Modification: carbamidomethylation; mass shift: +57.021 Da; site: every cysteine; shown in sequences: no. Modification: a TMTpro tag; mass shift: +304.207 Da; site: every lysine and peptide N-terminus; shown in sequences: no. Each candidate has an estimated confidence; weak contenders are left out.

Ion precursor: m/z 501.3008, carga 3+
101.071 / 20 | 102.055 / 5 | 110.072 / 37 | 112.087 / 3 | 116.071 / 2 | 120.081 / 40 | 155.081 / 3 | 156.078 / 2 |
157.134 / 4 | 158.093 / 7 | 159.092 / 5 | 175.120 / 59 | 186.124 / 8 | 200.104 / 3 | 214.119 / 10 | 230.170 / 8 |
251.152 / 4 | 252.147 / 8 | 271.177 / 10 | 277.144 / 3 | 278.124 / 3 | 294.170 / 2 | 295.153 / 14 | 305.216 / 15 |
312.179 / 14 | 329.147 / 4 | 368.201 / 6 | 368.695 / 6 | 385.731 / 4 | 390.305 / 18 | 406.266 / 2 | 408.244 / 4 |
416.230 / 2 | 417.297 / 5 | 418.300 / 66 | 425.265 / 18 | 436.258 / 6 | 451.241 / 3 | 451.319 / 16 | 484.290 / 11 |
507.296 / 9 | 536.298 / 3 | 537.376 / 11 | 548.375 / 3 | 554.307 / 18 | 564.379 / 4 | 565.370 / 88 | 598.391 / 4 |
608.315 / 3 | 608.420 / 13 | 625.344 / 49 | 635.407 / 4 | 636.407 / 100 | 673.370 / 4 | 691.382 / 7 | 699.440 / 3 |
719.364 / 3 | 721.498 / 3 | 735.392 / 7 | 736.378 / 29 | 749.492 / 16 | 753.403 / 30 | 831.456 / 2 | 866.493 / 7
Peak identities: y1 +R 175.120, y2 +H 312.179, y3 +I 425.265, y4 +E 554.307, y5 +A 625.344, y6 +Q 753.403, y7 +L 866.493, b1 +L 418.300, b2 +F 565.370, b3 +A 636.407, b4 +L 749.492, y1-NH3 158.093, y2-H2O 294.170, y2-NH3 295.153, y4-H2O 536.298, y5-NH3 608.315, y6-H2O 735.392, y6-NH3 736.378, y6-H2O 2+ 368.201, y6-NH3 2+ 368.695, a1 390.305, a2 537.376, a4 721.498, internal QA 200.104, internal IH 251.152, internal QAE 329.147, imm. Q 101.071, imm. E 102.055, imm. H 110.072, imm. R-NH3 112.087, imm. F 120.081, whole tag 305.216
Candidate: LFALQAEIHR
Probability correct: 99%
Monoisotopic mass: 1500.8737 Da; Error: +4.5 ppm; Bond coverage: 9 of 9; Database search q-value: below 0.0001; Protein's organism: Mus musculus

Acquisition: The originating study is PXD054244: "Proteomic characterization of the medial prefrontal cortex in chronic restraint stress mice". The specimen is from Mus musculus. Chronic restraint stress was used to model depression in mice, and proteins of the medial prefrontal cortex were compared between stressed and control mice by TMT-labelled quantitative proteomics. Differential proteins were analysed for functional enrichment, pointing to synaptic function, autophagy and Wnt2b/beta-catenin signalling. Sample conditions: material: medial prefrontal cortex. Proteins were cut into peptides with trypsin. For these measurements the instrument was Orbitrap Fusion Lumos.